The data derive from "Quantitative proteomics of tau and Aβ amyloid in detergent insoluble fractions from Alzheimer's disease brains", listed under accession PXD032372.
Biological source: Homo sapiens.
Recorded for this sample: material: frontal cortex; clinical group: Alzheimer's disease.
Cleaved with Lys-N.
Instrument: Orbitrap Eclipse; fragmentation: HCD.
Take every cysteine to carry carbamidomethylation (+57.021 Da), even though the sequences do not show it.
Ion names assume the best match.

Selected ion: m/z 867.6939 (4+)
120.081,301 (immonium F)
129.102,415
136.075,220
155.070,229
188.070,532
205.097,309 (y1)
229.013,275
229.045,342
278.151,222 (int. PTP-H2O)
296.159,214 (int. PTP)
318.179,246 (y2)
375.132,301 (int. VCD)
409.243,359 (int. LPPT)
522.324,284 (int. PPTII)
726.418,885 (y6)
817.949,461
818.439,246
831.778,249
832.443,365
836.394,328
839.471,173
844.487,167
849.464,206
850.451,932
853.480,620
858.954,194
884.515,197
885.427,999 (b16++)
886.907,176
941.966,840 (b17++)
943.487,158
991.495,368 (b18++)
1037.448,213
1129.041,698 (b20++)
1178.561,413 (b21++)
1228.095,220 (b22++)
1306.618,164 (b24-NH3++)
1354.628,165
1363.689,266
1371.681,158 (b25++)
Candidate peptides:
1. KNAPTPQEFREGEDAVIVCDVVSSLPPTIIW (confidence 0.90)
Formula: C155H243N39O49S | Bond coverage: 9 of 30 | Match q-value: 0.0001 | Species: Homo sapiens | Residues whose order the peaks leave open: K1-V16, C19-D20, S23-L25, P26-I29